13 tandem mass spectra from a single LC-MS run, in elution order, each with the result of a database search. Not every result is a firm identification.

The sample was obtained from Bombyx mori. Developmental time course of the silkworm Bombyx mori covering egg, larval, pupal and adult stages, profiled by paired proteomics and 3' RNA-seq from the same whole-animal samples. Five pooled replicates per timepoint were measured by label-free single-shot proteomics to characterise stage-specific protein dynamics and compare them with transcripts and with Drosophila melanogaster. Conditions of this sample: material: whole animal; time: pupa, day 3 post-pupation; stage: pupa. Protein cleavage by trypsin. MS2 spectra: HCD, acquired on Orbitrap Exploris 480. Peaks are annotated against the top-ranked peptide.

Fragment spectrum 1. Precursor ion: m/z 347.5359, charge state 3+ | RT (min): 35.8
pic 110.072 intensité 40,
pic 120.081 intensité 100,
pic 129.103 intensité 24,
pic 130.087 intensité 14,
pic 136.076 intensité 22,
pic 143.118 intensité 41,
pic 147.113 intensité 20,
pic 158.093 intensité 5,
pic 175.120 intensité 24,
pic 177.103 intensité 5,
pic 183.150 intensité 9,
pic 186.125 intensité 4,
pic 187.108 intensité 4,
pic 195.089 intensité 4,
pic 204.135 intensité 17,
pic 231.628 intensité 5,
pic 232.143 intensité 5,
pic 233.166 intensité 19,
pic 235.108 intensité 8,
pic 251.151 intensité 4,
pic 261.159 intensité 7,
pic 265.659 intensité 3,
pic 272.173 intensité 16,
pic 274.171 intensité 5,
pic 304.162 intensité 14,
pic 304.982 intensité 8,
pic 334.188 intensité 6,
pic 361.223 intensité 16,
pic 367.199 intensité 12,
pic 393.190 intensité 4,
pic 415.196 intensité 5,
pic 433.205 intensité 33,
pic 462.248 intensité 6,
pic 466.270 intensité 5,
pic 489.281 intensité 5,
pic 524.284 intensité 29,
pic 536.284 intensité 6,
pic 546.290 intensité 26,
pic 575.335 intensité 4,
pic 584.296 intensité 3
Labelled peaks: y(1) +K (147.113), y(2) +G (204.135), y(3) +Y (367.199), y(4) +V (466.270), b(3) +PVH (334.188), b(4) +Q (462.248), b(4) 2+ (231.628), b(5) +L (575.335), y(1)-H2O (129.103), y(1)-NH3 (130.087), y(2)-H2O (186.125), y(2)-NH3 (187.108), imm(H) (110.072), imm(Y) (136.076)
Proposed sequence: PVHQLVYGK 99%

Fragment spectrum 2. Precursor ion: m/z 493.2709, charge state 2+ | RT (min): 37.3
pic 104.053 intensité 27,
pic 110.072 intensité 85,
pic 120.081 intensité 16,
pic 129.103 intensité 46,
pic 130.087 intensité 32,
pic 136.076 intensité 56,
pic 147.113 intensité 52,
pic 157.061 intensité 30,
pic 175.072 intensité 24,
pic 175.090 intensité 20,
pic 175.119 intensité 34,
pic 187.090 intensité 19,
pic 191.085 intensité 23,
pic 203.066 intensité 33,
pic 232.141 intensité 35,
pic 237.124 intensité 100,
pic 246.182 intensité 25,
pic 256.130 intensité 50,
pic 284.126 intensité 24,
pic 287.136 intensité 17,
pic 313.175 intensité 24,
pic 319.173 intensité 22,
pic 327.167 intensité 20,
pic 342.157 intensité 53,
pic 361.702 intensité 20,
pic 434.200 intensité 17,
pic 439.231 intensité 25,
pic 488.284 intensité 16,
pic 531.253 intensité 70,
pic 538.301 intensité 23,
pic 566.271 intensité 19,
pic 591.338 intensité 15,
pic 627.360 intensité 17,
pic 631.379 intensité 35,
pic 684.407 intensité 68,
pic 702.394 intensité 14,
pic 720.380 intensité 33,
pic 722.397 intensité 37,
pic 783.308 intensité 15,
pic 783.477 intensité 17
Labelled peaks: none made
Proposed sequence: unidentified

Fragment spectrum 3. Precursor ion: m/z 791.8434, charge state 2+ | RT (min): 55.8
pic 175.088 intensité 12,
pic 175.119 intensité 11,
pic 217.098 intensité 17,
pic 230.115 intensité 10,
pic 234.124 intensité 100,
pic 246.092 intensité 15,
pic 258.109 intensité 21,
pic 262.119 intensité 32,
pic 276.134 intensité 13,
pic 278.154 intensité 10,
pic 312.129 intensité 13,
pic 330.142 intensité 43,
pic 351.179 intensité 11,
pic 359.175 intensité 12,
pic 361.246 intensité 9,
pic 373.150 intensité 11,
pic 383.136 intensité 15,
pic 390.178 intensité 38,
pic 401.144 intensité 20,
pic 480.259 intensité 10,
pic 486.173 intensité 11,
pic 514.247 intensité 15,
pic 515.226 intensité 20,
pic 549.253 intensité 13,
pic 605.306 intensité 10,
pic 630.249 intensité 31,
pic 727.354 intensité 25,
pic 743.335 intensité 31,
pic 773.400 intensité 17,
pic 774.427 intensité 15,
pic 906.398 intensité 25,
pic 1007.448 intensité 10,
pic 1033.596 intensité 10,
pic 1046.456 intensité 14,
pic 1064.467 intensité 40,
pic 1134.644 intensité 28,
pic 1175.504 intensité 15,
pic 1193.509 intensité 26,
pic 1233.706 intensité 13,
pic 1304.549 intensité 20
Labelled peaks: y(3) +HSS (330.142), y(5) +NA (515.226), y(6) +D (630.249), y(7) +L (743.335), y(8) +Y (906.398), y(9) +T (1007.448), y(10) +G (1064.467), y(11) +E (1193.509), b(2) +NF (262.119), b(3) +Q (390.178), y(3)-H2O (312.129), y(10)-H2O (1046.456), y(11)-H2O (1175.504), y(12)-NH3 (1304.549), b(3)-NH3 (373.150), a(2) (234.124), int QE-CO (230.115), int QE (258.109), int FQ (276.134)
Proposed sequence: NFQEGTYLDNAHSS 99%

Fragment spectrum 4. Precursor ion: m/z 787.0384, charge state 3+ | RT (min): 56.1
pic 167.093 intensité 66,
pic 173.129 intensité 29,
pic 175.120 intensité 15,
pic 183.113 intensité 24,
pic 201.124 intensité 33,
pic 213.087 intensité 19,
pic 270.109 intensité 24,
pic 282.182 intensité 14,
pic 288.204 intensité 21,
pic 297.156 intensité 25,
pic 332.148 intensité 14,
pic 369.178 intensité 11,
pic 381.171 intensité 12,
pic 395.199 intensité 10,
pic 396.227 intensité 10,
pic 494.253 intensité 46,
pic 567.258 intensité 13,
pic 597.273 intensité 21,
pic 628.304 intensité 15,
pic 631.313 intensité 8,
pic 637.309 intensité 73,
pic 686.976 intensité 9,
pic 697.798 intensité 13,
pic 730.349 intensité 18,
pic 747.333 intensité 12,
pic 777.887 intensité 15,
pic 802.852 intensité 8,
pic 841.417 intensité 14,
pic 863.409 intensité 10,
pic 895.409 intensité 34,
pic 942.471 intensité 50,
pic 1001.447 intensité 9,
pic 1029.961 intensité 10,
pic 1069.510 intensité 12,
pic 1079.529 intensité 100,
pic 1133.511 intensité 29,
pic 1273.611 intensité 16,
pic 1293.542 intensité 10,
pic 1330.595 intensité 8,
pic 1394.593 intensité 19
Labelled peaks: y(3) +M[Oxidation]TK (395.199), y(10) (1133.511), y(10) 2+ (567.258), y(11) +C[Carbamidomethyl] (1293.542), y(12) +T (1394.593), y(12) 2+ (697.798), y(13) 2+ +V (747.333), y(16) 2+ +PAQ (895.409), y(18) 2+ +PD (1001.447), y(19) 2+ +G (1029.961), y(19) 3+ (686.976), b(2) +VT (201.124), y(10)-CH4SO (1069.510), y(12)-CH4SO (1330.595), y(14)-NH3 2+ (802.852), y(16)-CH4SO 2+ (863.409), b(2)-H2O (183.113), b(3)-H2O (282.182), a(2) (173.129), int GPD (270.109), int PAQ (297.156), int VGPD (369.178), int PAQV (396.227)
Proposed sequence: VTVGPDPAQVTC[Carbamidomethyl]PSC[Carbamidomethyl]HASVM[Oxidation]TK via the M+1 peak 90%

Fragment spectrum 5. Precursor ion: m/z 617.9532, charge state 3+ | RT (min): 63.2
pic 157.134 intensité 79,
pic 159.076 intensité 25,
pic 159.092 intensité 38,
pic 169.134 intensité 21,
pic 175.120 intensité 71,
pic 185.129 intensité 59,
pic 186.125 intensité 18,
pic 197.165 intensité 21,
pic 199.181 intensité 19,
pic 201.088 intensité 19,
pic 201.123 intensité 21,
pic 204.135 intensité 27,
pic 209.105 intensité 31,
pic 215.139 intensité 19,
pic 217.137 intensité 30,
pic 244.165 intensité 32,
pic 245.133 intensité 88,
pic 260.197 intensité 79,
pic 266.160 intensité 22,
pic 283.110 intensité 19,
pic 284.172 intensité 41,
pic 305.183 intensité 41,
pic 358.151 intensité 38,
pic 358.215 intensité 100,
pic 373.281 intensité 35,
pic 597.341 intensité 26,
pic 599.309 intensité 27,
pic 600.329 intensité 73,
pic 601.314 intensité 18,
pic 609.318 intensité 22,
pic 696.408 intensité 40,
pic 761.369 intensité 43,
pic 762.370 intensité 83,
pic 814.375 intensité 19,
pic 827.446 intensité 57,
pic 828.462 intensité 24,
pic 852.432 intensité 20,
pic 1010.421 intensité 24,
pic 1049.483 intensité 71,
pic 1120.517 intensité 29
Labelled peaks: y(2) +HK (284.172), y(5) +EAL (597.341), y(6) +V (696.408), y(7) +M (827.446), y(2)-H2O (266.160), y(13)-NH3 2+ (762.370), a(2) (283.110)
Proposed sequence: M[Oxidation]YEENQNVMVEALHK via the M+1 peak 80%; else other 20%

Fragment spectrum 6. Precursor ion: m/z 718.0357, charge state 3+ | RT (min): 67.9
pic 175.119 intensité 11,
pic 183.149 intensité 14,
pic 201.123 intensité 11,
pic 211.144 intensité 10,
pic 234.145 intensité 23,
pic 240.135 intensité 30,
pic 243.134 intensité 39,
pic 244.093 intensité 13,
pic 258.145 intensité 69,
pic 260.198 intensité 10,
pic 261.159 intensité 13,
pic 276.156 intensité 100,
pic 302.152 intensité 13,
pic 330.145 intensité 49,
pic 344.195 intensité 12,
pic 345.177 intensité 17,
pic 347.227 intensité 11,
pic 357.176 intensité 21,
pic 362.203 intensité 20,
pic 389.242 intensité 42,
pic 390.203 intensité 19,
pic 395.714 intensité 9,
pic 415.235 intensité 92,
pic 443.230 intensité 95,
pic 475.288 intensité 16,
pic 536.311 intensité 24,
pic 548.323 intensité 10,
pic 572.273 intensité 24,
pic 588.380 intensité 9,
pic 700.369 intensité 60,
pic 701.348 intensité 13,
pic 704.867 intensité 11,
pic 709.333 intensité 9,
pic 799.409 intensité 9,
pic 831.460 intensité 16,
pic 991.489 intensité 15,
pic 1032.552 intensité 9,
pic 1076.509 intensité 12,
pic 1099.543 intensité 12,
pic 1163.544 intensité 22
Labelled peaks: y(2) +SK (234.145), y(3) +Q (362.203), y(4) +I (475.288), y(5) +L (588.380), y(7) +NE (831.460), y(8) +C[Carbamidomethyl] (991.489), b(2) +LP (211.144), b(5) +LSH (548.323), b(9) (1032.552), y(3)-H2O (344.195), y(3)-NH3 (345.177), b(12)-NH3 2+ (709.333), a(2) (183.149)
Proposed sequence: LPLSHLNQEQC[Carbamidomethyl]NELIQSK via the M+1 peak 99%

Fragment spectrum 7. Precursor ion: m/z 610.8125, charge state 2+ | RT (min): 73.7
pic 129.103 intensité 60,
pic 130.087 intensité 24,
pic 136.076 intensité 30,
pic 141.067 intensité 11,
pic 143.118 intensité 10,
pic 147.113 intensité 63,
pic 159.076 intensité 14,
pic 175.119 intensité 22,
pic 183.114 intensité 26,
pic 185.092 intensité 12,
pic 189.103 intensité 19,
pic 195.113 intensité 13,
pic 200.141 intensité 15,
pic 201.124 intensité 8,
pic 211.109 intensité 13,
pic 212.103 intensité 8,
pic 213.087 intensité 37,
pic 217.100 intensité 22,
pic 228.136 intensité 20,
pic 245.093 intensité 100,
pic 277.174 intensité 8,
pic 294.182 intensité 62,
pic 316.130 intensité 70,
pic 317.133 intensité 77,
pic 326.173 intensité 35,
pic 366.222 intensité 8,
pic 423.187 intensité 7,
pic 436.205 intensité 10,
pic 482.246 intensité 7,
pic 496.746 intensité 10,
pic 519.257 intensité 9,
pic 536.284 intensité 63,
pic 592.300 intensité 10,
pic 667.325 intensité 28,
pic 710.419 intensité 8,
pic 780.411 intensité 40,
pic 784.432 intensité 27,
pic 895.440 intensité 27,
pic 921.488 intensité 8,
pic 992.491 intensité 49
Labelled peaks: y(1) +R (175.119), y(4) +PTY (536.284), y(5) +M (667.325), y(6) +L (780.411), y(7) +D (895.440), y(8) +P (992.491), y(8) 2+ (496.746), b(2) +LN (228.136), y(4)-NH3 (519.257), b(2)-NH3 (211.109), b(4)-NH3 (423.187), a(2) (200.141), int PDL (326.173), imm(Y) (136.076)
Proposed sequence: LNPDLMPTYR via the M+1 peak 99%

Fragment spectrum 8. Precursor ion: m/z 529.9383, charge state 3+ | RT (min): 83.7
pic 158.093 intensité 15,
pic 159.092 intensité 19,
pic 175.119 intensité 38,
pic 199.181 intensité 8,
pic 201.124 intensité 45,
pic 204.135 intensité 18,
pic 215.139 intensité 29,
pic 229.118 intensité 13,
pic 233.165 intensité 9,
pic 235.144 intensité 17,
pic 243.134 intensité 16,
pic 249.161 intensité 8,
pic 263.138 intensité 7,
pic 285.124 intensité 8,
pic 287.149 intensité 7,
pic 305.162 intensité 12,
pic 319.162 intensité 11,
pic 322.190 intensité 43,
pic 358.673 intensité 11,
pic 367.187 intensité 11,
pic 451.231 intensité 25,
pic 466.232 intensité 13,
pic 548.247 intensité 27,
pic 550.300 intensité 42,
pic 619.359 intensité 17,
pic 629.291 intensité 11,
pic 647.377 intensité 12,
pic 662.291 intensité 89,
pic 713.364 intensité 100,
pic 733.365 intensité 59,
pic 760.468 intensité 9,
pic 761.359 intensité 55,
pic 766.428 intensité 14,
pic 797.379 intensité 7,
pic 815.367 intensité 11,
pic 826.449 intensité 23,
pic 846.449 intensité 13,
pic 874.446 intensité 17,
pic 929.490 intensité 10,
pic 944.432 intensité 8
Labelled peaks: y(1) +R (175.119), y(2) +F (322.190), y(3) +E (451.231), y(4) +V (550.300), y(5) +Y (713.364), y(6) +L (826.449), b(4) (548.247), b(5) +N (662.291), b(6) +V (761.359), b(7) +L (874.446), y(1)-NH3 (158.093), y(2)-NH3 (305.162), b(2)-NH3 (287.149), a(6) (733.365), a(7) (846.449), int VE-CO (201.124), int VE (229.118), int YV-CO (235.144), int YV (263.138)
Proposed sequence: FREDNVLYVEFR via the M+1 peak 99%

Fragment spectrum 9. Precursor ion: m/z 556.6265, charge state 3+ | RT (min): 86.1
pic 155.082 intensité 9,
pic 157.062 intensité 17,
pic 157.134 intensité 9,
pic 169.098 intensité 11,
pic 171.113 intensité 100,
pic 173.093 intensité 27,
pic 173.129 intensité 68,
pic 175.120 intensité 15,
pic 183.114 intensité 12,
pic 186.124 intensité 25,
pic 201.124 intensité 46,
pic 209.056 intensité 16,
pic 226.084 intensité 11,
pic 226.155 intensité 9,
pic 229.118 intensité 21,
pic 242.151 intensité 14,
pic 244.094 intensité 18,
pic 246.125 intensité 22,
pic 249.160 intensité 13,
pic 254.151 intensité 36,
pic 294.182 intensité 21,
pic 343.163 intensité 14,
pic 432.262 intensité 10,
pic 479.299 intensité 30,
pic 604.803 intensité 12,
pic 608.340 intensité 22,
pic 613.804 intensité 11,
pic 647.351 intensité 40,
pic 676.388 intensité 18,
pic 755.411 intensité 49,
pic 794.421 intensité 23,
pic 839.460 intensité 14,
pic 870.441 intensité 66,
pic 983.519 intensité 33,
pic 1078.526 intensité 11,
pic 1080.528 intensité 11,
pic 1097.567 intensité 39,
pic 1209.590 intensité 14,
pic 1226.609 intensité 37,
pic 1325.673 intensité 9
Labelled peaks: y(2) +FK (294.182), y(3) +K[Carbamidomethyl] (479.299), y(4) +E (608.340), y(5) +F (755.411), y(6) +D (870.441), y(7) +L (983.519), y(8) +N (1097.567), y(9) +E (1226.609), y(9) 2+ (613.804), y(10) +V (1325.673), b(2) +GL (171.113), b(3) +A (242.151), y(8)-NH3 (1080.528), y(9)-NH3 (1209.590), y(9)-H2O 2+ (604.803), int AT-H2O (155.082), int AT (173.093), int TV-CO (173.129), int TV-H2O (183.114), int TV (201.124), int EN-H2O (226.084), int VE (229.118), int EN (244.094), int VEN (343.163)
Proposed sequence: GLATVENLDFEK[Carbamidomethyl]FK 90%

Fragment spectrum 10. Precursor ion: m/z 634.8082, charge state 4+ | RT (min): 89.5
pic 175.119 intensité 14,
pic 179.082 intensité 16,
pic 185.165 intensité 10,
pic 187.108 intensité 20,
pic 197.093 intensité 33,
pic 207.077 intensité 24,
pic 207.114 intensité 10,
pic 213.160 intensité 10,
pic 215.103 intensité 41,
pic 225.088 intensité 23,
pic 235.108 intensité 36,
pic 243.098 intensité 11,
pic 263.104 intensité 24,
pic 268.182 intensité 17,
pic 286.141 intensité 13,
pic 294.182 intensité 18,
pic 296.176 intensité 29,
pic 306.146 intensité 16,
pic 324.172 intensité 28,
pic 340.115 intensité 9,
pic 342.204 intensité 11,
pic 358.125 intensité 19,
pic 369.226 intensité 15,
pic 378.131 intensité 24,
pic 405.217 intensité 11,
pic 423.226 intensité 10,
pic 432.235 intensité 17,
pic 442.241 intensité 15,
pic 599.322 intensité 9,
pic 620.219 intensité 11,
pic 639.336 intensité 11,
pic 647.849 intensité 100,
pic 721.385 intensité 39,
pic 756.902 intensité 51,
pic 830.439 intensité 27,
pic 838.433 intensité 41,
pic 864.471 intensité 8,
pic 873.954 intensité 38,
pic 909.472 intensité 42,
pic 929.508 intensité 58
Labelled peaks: y(1) +R (175.119), y(3) +PP (369.226), y(7) 2+ (442.241), y(10) 2+ +AKD (599.322), y(11) 2+ +P (647.849), y(11) 3+ (432.235), y(12) 2+ +F (721.385), y(13) 2+ +A (756.902), y(14) 2+ +Y (838.433), y(15) 2+ +A (873.954), y(16) 2+ +A (909.472), b(2) +[Acetyl]-EA (243.098), b(3) +D (358.125), b(5) +FD (620.219), y(11)-NH3 2+ (639.336), b(2)-H2O (225.088), b(3)-H2O (340.115), a(2) (215.103), int AY-CO (207.114), int AY (235.108), int DF (263.104), int DVA (286.141), int AAY (306.146), int DFD (378.131), int VAAY (405.217)
Proposed sequence: [Acetyl]-EADFDVAAYAFPAKDEQTRPPR 75%; else other 25%

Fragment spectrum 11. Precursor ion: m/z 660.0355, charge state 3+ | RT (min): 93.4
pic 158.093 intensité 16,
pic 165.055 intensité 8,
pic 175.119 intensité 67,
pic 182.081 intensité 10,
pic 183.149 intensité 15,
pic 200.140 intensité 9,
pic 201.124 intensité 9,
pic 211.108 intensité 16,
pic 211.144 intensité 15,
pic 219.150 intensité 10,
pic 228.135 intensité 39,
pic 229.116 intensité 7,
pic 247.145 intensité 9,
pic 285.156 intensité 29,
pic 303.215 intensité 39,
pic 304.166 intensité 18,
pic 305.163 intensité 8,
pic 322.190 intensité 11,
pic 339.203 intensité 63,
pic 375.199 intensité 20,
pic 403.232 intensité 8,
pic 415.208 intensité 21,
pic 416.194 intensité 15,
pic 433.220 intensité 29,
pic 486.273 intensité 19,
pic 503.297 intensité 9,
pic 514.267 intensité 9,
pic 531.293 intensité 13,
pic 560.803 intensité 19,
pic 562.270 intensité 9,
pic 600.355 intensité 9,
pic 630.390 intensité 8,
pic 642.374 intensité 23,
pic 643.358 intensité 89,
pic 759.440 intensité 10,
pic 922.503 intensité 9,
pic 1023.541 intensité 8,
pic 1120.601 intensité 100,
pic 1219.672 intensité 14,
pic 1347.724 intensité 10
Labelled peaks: y(1) +R (175.119), y(2) +K (303.215), y(5) +VLD (630.390), y(6) +E (759.440), y(7) +Y (922.503), y(8) +T (1023.541), y(9) +P (1120.601), y(9) 2+ (560.803), y(10) +V (1219.672), y(11) +Q (1347.724), b(2) +VQ (228.135), b(3) +G (285.156), b(5) +VF (531.293), y(1)-NH3 (158.093), b(2)-NH3 (211.108), b(5)-NH3 (514.267), a(2) (200.140), a(5) (503.297), int VF-CO (219.150), int VF (247.145), int GVF (304.166), int GVFV (403.232)
Proposed sequence: VQGVFVQVPTYEVLDKR via the M+1 peak 99%

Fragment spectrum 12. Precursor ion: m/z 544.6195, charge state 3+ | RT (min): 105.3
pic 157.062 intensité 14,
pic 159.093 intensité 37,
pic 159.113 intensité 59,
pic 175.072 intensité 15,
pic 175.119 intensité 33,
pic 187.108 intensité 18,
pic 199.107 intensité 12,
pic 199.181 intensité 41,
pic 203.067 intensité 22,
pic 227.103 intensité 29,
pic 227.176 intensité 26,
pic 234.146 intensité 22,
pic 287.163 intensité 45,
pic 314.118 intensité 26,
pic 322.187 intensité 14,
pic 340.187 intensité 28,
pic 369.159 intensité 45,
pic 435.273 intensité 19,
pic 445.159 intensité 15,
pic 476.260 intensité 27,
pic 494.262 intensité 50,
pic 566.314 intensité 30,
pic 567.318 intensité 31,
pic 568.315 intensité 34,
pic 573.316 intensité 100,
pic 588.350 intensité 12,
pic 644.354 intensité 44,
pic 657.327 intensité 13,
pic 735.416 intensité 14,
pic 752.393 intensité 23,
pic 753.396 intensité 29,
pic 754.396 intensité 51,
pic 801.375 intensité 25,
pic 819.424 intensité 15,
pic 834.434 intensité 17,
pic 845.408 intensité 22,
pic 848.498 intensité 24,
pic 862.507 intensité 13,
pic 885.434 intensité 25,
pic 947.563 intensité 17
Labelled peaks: y(2) +SK (234.146), y(3) 2+ +Y (199.107), y(4) +P (494.262), y(5) +Y (657.327), y(7) +ST (845.408), b(2) +SV (187.108), a(2) (159.113)
Proposed sequence: SVFPELLSTYPYSK via the M+1 peak 90%

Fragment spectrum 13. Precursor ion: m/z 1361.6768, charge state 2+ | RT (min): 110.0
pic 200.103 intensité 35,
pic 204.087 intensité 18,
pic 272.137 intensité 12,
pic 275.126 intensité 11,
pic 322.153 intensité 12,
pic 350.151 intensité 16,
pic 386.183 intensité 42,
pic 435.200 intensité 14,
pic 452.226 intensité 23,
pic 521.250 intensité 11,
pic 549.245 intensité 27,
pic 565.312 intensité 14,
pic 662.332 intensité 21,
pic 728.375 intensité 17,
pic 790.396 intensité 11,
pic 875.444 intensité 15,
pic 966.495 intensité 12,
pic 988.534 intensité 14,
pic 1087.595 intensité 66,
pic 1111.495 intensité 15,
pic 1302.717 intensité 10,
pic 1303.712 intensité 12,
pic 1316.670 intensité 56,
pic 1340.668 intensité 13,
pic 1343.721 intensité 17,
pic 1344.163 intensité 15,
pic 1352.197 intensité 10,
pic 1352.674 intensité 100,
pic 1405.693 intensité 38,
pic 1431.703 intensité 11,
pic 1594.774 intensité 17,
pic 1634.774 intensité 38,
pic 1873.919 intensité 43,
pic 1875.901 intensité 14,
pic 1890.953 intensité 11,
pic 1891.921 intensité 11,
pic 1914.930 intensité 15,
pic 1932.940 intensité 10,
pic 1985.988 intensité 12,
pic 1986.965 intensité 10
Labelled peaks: y(3) +YNR (452.226), y(4) +I (565.312), y(5) +Y (728.375), y(6) +F (875.444), y(7) +L (988.534), y(8) +V (1087.595), y(10) +ND (1316.670), y(11) +D (1431.703), y(12) +Y (1594.774), y(15) +PAK[Acetyl] (1932.940), b(2) +AQ (200.103), b(3) +W (386.183), b(4) +Y (549.245), b(5) +L (662.332), b(6) +Q (790.396), y(2)-NH3 (272.137), y(3)-NH3 (435.200), y(15)-H2O (1914.930), a(4) (521.250), precursor-H2O 2+ (1352.674), int WY (350.151)
Proposed sequence: AQWYLQPAK[Acetyl]YDNDVLFYIYNR 85%; else other 15%